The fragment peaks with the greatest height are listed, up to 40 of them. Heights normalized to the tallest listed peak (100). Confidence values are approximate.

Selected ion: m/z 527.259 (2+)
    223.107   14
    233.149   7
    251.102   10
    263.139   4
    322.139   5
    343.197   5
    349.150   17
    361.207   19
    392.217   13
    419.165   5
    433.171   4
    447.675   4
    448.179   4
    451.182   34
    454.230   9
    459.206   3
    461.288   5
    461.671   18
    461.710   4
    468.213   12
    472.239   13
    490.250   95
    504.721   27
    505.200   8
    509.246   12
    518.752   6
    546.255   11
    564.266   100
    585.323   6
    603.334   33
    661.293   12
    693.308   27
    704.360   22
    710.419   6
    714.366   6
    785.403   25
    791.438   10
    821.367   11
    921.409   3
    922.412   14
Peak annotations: b5 (564.266); y4 (490.250); b4 (451.182); y5 (603.334); b6 (693.308); y7-H2O (785.403); y3 (361.207); a2 (223.107); b8 (922.412); y4-H2O (472.239); b5-H2O (546.255); b7 (821.367); b2 (251.102); y2 (233.149); y5-H2O (585.323); y6-H2O (714.366); b3 (322.139); y3-H2O (343.197); b4-H2O (433.171)
Assignment: SYAEIEQTI (confidence 0.99)
Share of listed intensity explained: 68%
Backbone bonds with an ion: 7 of 8
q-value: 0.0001

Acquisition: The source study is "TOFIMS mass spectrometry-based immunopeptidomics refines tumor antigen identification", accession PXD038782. Sample organism: Homo sapiens. The peptides were measured without protease digestion. Fragmented by CID.